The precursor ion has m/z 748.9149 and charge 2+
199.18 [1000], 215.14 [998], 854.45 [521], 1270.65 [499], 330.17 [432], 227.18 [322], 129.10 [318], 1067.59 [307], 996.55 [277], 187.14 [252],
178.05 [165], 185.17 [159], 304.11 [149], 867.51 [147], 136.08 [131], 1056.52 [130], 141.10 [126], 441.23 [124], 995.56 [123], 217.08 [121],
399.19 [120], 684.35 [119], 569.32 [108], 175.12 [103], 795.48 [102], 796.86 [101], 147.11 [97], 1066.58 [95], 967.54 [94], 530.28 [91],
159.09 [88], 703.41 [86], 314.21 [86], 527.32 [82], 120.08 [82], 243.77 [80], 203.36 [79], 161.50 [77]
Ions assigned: 199.18 (a2); 215.14 (y2); 217.08 (int(DT)); 227.18 (b2); 304.11 (int(SDT)); 314.21 (b3); 330.17 (int(DTL)); 441.23 (y4); 530.28 (b5); 569.32 (y5); 684.35 (y6); 854.45 (y8); 967.54 (y9); 1270.65 (y12)
Potential peptides:
1. LISDTLGLDKPEPV - 0.99
PTMs: none | Monoisotopic mass: 1495.8134 Da | Mass error: +1.2 ppm | Share of listed intensity explained: 58% | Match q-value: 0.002 | Protein: RNA helicase (RAM_05630, A0A9R0NS15) | Protein's organism: Amycolatopsis mediterranei | Specificity: one end was not made by the enzyme

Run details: The biological source of the sample is Amycolatopsis mediterranei S699. The protease here was trypsin. The mass spectrometer was Q Exactive.